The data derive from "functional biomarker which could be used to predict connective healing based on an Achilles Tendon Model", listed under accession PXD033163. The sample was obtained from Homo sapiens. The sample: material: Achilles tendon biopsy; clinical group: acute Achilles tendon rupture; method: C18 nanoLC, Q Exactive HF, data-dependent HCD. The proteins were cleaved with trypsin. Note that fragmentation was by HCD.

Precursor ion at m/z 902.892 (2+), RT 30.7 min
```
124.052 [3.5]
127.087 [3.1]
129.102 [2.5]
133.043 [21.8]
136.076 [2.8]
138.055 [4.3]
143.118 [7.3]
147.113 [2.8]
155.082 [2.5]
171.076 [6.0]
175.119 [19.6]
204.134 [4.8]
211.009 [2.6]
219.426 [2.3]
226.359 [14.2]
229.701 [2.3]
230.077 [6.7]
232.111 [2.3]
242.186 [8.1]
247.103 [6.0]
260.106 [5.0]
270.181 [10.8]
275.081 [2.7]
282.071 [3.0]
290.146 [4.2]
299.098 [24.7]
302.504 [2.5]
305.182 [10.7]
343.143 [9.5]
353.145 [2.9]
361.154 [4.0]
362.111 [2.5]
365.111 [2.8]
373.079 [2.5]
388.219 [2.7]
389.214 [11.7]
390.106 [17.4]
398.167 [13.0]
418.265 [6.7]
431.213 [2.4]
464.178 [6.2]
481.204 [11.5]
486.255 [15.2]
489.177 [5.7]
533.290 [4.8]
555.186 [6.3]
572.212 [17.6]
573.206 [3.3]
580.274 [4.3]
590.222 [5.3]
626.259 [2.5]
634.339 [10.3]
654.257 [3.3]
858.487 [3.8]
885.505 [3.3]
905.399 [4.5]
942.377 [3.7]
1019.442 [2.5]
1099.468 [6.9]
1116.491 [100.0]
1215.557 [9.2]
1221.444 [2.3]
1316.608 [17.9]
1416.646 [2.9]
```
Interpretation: DNC(+57.02)VTVPNSGQEDVDR
Confidence in the match: secure
Formula: C70H113N23O31S
Share of listed intensity explained: 54%
Cleavages seen: 10 of 15
Source protein: Cartilage oligomeric matrix protein (COMP, P49747)
Organism: Homo sapiens
Precursor neutral mass: 1803.769 Da
Matched peaks: y10+ at 1116.491; imm. C(cam) at 133.043; y1+ at 175.119; y12+ at 1316.608; b5-H2O+ at 572.212; b3+ at 390.106; y3+ at 389.214; int(C(+57.02)VT-H2O) at 343.143; y11+ at 1215.557; y10-NH3+ at 1099.468; b2+ at 230.077; b4+ at 489.177; b5+ at 590.222; int(C(+57.02)V) at 260.106; y8+ at 905.399; y2+ at 290.146; int(C(+57.02)VT) at 361.154; int(NC(+57.02)) at 275.081; y9+ at 1019.442; b3-NH3+ at 373.079; a3+ at 362.111; int(C(+57.02)V-CO) at 232.111